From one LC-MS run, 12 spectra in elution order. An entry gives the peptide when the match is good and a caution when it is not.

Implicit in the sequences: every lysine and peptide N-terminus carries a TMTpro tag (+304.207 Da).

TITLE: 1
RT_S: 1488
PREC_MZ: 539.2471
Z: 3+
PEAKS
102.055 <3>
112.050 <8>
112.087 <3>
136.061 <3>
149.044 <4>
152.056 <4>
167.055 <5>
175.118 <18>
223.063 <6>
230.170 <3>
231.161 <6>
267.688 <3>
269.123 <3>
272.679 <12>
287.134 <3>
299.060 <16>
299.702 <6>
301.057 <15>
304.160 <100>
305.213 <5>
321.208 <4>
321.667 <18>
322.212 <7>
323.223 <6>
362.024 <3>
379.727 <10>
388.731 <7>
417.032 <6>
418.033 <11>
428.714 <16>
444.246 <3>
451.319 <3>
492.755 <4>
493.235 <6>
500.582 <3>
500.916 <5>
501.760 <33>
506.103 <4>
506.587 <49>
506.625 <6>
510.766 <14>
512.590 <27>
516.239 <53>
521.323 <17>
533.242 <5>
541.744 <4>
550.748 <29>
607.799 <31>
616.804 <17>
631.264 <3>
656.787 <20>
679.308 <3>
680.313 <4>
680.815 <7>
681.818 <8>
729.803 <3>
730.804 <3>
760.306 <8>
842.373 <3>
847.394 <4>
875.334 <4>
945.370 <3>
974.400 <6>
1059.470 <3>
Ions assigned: 175.118: y1; 304.160: y2; 516.239: y4; 631.264: y5; 760.306: y6; 875.334: y7; 974.400: y8; 231.161: b1++; 321.667: b2++; 428.714: b4++; 493.235: b5++; 550.748: b6++; 656.787: b8++; 287.134: y2-NH3; 272.679: b2-H3PO4++; 322.212: b3-H3PO4++; 379.727: b4-H3PO4++; 444.246: b5-H3PO4++; 501.760: b6-H3PO4++; 541.744: b6-H2O++; 607.799: b8-H3PO4++; 506.587: precursor-H3PO4+++; 533.242: precursor-H2O+++; 102.055: E immonium; 112.087: R-NH3 immonium; 305.213: tag ion
Top hit: RT(+79.97)VDEDPDER [firm]
Modifications: phosphorylation on T2
Chemical formula: C56[13C]7H104N17[15N]2O28P
Matched intensity: 64%
Cleavages seen: 8 of 9

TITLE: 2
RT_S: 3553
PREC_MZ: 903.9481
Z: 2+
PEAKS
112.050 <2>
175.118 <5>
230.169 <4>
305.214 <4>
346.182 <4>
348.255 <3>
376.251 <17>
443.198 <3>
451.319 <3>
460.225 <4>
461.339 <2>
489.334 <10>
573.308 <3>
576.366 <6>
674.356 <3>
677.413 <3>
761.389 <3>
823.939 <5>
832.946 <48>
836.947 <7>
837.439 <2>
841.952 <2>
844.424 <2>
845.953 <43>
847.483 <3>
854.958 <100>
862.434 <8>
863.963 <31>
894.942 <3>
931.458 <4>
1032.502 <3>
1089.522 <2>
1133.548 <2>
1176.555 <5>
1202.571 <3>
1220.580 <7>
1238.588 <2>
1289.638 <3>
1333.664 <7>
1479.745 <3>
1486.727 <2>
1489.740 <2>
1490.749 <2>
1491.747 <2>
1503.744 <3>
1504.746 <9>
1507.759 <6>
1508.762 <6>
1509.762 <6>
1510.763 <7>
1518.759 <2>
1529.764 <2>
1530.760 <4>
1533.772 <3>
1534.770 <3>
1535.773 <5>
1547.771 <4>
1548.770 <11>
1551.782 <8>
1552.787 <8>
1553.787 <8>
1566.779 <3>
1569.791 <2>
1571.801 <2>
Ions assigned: 175.118: y1; 346.182: y3; 460.225: y4; 573.308: y5; 674.356: y6; 761.389: y7; 862.434: y8; 376.251: b1; 489.334: b2; 576.366: b3; 677.413: b4; 1133.548: b8; 443.198: y4-NH3; 844.424: y8-H2O; 931.458: y9-H3PO4; 1032.502: y10-H3PO4; 1220.580: y12-H3PO4; 1333.664: y13-H3PO4; 847.483: b6-H3PO4; 348.255: a1; 461.339: a2; 854.958: precursor-H3PO4++; 894.942: precursor-H2O++; 305.214: tag ion
Top hit: ALSTTS(+79.97)TSTINGNR [fair]; else ALSTT(+79.97)STSTINGNR [speculative]
The site of the modification is ambiguous.

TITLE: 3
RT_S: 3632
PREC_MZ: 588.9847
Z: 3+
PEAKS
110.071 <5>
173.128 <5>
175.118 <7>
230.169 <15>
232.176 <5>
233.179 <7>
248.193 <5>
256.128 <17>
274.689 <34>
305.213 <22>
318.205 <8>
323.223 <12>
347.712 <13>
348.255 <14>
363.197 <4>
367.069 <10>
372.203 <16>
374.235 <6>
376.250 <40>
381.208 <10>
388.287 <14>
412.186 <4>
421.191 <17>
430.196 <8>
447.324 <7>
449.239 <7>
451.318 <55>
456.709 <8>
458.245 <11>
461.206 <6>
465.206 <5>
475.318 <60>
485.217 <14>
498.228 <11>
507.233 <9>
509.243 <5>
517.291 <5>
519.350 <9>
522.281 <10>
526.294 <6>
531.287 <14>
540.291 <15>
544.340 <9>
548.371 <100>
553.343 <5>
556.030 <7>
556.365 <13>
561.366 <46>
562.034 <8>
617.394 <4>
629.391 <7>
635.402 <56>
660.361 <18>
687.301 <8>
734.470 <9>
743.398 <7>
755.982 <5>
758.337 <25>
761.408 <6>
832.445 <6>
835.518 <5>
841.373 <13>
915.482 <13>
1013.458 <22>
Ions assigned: 451.318: y1; 548.371: y2; 274.689: y2++; 635.402: y3; 318.205: y3++; 734.470: y4; 835.518: y5; 687.301: b4; 758.337: b5; 617.394: y3-H2O; 660.361: b5-H3PO4; 761.408: b6-H3PO4; 841.373: b6-H2O; 832.445: b7-H3PO4; 1013.458: b8-H2O; 305.213: tag ion
Top hit: S(+79.97)GTGATATVSPK [tentative]; else SGT(+79.97)GATATVSPK [tentative]
The site of the modification is ambiguous.

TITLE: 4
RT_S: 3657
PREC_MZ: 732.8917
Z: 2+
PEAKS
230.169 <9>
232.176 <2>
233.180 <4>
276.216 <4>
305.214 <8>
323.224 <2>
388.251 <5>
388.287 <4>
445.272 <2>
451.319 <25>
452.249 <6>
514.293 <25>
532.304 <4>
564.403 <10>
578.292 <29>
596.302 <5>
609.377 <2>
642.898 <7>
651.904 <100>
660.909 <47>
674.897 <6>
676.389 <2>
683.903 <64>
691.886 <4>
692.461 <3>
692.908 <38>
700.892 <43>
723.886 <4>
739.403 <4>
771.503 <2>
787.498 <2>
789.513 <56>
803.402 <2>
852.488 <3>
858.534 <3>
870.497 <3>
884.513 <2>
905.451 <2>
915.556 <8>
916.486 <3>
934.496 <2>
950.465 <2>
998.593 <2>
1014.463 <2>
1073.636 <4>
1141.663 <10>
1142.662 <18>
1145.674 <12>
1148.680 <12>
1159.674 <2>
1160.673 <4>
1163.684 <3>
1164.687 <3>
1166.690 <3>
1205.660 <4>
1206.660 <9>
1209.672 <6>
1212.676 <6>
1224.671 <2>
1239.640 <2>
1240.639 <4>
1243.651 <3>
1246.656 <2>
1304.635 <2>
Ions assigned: 451.319: y1; 564.403: y2; 692.461: y3; 789.513: y4; 452.249: b1; 1014.463: b6; 771.503: y4-H2O; 858.534: y5-H3PO4; 915.556: y6-H3PO4; 445.272: b2-CH4SO; 578.292: b3-H3PO4; 803.402: b5-H3PO4; 916.486: b6-H3PO4; 950.465: b6-CH4SO; 683.903: precursor-H3PO4++; 700.892: precursor-CH4SO++; 723.886: precursor-H2O++; 305.214: tag ion
Top hit: M(+15.99)GS(+79.97)PQLK [firm]
Modifications: oxidation on M1 and phosphorylation on S3
Chemical formula: C48[13C]14H108N11[15N]4O20PS
Matched intensity: 40%
Cleavages seen: 5 of 6

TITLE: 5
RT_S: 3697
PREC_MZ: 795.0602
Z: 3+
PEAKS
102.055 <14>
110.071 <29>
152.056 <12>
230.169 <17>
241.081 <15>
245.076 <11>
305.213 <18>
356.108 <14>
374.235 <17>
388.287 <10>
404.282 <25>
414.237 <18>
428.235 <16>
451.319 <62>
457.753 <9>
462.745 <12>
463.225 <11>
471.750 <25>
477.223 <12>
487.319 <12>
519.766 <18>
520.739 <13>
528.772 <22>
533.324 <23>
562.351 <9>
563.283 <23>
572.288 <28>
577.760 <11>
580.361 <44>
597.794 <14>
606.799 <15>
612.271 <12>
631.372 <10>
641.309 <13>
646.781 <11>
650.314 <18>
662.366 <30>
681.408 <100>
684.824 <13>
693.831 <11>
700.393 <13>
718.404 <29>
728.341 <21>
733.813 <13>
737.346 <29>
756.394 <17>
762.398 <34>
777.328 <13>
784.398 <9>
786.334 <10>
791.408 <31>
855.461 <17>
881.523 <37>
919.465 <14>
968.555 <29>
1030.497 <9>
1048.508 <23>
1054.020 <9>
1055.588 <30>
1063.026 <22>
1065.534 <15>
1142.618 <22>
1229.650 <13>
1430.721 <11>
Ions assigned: 451.319: y1; 580.361: y2; 681.408: y3; 881.523: y5; 968.555: y6; 1055.588: y7; 1142.618: y8; 1229.650: y9; 1430.721: y11; 784.398: y12++; 477.223: b6++; 520.739: b7++; 577.760: b8++; 562.351: y2-H2O; 487.319: b2-H3PO4; 631.372: b4-H3PO4; 718.404: b5-H3PO4; 855.461: b6-H3PO4; 428.235: b6-H3PO4++; 471.750: b7-H3PO4++; 528.772: b8-H3PO4++; 572.288: b9-H3PO4++; 612.271: b9-H2O++; 786.334: b13-H2O++; 762.398: precursor-H3PO4+++; 102.055: E immonium; 110.071: H immonium; 305.213: tag ion
Top hit: S(+79.97)LGSSHSNSSSSSLTEK [good]
Modifications: phosphorylation on S1
Chemical formula: C82[13C]14H162N23[15N]4O40P
Matched intensity: 54%
Cleavages seen: 11 of 16

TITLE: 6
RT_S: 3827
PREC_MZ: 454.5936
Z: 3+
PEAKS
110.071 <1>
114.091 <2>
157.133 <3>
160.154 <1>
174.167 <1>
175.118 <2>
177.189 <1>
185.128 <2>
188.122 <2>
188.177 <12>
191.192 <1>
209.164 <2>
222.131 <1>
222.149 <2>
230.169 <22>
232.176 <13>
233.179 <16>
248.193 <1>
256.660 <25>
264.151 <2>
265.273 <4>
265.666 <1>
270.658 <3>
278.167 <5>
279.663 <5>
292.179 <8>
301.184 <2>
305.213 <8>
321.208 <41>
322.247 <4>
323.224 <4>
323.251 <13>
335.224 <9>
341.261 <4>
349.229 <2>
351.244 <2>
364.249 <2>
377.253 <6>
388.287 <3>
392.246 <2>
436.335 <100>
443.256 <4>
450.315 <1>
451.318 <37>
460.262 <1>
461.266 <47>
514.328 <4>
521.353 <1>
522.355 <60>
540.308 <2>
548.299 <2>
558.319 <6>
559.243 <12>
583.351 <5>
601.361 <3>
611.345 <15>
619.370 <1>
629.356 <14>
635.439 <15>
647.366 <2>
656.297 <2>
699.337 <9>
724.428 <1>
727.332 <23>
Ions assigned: 451.318: y1; 522.355: y2; 635.439: y3; 392.246: b1; 559.243: b2; 656.297: b3; 727.332: b4; 461.266: b2-H3PO4; 558.319: b3-H3PO4; 629.356: b4-H3PO4; 364.249: a1; 699.337: a4; 305.213: tag ion
Top hit: SS(+79.97)PALAK [firm]
Modifications: phosphorylation on S2
Chemical formula: C45[13C]14H103N10[15N]4O19P
Matched intensity: 39%
Cleavages seen: 6 of 6

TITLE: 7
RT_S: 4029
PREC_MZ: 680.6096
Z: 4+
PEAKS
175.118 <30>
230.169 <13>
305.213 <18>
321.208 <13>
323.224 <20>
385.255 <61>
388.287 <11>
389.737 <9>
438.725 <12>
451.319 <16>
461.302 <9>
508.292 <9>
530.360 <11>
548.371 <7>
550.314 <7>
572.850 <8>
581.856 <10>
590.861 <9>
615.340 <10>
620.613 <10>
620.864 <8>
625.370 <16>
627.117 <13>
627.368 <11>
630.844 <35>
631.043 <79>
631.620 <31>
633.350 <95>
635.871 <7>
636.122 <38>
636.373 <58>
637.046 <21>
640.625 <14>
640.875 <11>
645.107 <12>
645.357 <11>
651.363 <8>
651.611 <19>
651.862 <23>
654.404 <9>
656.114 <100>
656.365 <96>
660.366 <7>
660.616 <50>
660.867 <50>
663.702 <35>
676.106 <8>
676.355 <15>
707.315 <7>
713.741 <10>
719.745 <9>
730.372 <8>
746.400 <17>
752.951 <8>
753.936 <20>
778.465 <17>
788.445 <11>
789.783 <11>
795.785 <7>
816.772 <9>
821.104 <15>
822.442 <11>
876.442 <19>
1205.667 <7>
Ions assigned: none
Top hit: unknown

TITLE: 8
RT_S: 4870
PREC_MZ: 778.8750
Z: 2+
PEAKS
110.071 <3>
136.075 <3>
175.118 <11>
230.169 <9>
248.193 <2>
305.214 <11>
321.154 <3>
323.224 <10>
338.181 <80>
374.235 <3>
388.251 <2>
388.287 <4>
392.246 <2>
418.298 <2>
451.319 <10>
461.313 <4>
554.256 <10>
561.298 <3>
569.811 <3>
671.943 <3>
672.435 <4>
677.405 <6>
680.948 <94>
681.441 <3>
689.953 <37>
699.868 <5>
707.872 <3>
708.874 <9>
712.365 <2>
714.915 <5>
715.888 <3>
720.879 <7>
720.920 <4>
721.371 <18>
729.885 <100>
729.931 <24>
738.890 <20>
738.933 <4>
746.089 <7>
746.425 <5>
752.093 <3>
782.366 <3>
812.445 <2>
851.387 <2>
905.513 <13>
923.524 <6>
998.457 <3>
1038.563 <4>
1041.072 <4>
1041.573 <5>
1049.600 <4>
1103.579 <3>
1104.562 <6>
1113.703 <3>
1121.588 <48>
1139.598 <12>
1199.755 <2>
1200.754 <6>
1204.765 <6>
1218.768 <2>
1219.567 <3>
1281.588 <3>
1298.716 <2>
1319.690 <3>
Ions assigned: 175.118: y1; 338.181: y2; 554.256: y4; 782.366: y6; 461.313: b1; 1219.567: b7; 321.154: y2-NH3; 851.387: y7-H3PO4; 998.457: y8-H3PO4; 677.405: b3-H3PO4; 905.513: b5-H3PO4; 1121.588: b7-H3PO4; 561.298: b7-H3PO4++; 729.885: precursor-H3PO4++; 136.075: Y immonium; 305.214: tag ion
Top hit: RFS(+79.97)LDTDYR [good]
Modifications: phosphorylation on S3
Chemical formula: C59[13C]7H103N16[15N]2O23P
Matched intensity: 44%
Cleavages seen: 5 of 8

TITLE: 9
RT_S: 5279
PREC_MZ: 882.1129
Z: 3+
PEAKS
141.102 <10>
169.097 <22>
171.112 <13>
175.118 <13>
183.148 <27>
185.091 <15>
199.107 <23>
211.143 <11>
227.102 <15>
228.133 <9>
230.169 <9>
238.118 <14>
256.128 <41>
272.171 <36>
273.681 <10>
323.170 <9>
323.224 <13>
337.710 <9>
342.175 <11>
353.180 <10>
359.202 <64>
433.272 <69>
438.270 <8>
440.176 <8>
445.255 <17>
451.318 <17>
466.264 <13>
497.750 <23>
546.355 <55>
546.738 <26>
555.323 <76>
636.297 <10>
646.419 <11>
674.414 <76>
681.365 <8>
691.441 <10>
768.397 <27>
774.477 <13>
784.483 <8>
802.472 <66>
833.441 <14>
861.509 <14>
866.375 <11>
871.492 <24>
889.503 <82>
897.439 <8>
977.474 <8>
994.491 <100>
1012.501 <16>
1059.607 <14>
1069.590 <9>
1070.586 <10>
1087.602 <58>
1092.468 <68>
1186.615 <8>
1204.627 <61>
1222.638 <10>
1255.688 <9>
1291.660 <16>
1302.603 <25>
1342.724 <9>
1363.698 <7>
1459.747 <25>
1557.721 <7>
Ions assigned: 175.118: y1; 359.202: y3; 555.323: y5; 866.375: y8; 1092.468: y10; 546.738: y10++; 1302.603: y12; 1557.721: y15; 433.272: b1; 546.355: b2; 674.414: b3; 802.472: b4; 889.503: b5; 1087.602: b7; 1255.688: b9; 1342.724: b10; 342.175: y3-NH3; 681.365: y7-H3PO4; 768.397: y8-H3PO4; 897.439: y9-H3PO4; 994.491: y10-H3PO4; 497.750: y10-H3PO4++; 1204.627: y12-H3PO4; 1291.660: y13-H3PO4; 1459.747: y15-H3PO4; 871.492: b5-H2O; 1069.590: b7-H2O; 1070.586: b7-NH3; 646.419: a3; 774.477: a4; 861.509: a5; 1059.607: a7; 141.102: int(PA-CO); 169.097: int(PA); 171.112: int(PT-CO); 183.148: int(PI-CO); 185.091: int(SP); 199.107: int(PT); 211.143: int(PI); 227.102: int(PE); 238.118: int(PAS-H2O); 256.128: int(PAS); 353.180: int(PASP); 466.264: int(PASPI)
Top hit: QLQQSPTPASPIPESGS(+79.97)PVPSR [firm]
Modifications: phosphorylation on S17
Chemical formula: C105[13C]7H184N29[15N]2O40P
Matched intensity: 85%
Cleavages seen: 13 of 21

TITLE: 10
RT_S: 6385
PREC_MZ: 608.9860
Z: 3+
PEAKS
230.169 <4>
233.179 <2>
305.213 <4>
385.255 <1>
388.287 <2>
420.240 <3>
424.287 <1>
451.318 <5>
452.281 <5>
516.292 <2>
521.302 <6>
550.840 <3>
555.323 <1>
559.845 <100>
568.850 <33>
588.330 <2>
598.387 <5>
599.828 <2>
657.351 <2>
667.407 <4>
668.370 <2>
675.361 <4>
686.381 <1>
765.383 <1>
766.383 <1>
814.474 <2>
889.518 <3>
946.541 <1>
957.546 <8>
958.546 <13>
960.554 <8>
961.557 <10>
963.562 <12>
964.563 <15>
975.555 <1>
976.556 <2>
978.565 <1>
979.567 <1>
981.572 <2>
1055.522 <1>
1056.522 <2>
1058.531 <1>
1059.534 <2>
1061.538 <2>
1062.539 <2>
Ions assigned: 385.255: y3; 766.383: y6; 420.240: b1; 588.330: b3; 675.361: b4; 555.323: y5-H3PO4; 657.351: b4-H2O; 305.213: tag ion
Top hit: DPASPSSIITS(+79.97)PLR [fair]; else DPASPSSIIT(+79.97)SPLR [speculative]
The site of the modification is ambiguous.

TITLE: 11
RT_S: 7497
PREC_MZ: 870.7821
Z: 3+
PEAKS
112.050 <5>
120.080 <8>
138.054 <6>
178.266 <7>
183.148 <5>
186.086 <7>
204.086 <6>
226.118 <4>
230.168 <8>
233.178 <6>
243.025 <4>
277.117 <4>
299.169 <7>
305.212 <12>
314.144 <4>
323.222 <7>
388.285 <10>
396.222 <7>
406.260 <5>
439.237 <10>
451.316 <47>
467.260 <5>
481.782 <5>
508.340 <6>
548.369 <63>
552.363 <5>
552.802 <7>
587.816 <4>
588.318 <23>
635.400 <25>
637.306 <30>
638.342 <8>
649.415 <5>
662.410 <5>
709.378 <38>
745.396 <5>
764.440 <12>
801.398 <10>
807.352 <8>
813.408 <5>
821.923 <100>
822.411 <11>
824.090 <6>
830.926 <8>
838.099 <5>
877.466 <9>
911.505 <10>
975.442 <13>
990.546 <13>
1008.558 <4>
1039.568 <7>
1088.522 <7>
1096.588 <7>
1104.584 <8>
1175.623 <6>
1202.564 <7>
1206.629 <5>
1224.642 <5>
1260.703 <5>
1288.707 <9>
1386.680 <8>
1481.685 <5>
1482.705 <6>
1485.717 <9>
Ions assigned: 451.316: y1; 548.369: y2; 635.400: y3; 764.440: y4; 911.505: y5; 1039.568: y7; 1096.588: y8; 1224.642: y9; 406.260: b1; 807.352: b4; 975.442: b6; 1088.522: b7; 1202.564: b8; 1386.680: b10; 1206.629: y9-H2O; 638.342: b3-H3PO4; 709.378: b4-H3PO4; 877.466: b6-H3PO4; 990.546: b7-H3PO4; 1104.584: b8-H3PO4; 1175.623: b9-H3PO4; 1288.707: b10-H3PO4; 186.086: int(NA); 277.117: int(FE); 299.169: int(AIN); 314.144: int(QGGA); 396.222: int(PAIN); 467.260: int(PAINA); 120.080: F immonium; 305.212: tag ion
Top hit: TYS(+79.97)APAINAIQGGAFESPK [firm]
Modifications: phosphorylation on S3
Chemical formula: C102[13C]14H183N24[15N]4O37P
Matched intensity: 52%
Cleavages seen: 13 of 18

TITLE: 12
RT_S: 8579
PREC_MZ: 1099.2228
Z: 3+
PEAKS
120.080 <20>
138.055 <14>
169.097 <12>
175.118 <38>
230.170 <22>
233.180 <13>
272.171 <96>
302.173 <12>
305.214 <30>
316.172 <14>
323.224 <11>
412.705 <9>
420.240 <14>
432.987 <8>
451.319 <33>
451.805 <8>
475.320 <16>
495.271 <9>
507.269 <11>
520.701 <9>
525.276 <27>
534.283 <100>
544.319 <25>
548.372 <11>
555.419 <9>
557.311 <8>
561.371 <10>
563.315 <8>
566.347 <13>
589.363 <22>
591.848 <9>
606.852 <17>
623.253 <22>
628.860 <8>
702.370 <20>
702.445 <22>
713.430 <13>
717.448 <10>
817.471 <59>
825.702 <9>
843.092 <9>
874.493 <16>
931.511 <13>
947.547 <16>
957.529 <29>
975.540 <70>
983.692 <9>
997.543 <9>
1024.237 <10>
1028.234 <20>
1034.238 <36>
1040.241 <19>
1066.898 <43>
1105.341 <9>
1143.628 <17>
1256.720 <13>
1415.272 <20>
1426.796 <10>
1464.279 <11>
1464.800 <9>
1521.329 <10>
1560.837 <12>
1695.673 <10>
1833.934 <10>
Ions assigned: 175.118: y1; 272.171: y2; 623.253: y5; 475.320: b2; 589.363: b3; 702.445: b4; 817.471: b5; 874.493: b6; 975.540: b7; 1143.628: b9; 1256.720: b10; 525.276: y5-H3PO4; 606.852: y9-H3PO4++; 1560.837: y13-H3PO4; 957.529: b7-H2O; 561.371: a3; 947.547: a7; 169.097: int(PA); 120.080: F immonium; 305.214: tag ion
Top hit: GLNLDGTPALS(+79.97)TLGGFSPASKPSS(+79.97)PR [speculative]; else GLNLDGTPALST(+79.97)LGGFSPASKPSS(+79.97)PR [speculative]; else GLNLDGTPALSTLGGFS(+79.97)PASKPSS(+79.97)PR [speculative]
The site of the modification is ambiguous.

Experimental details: Digestion: trypsin. The experiment used HCD for fragmentation.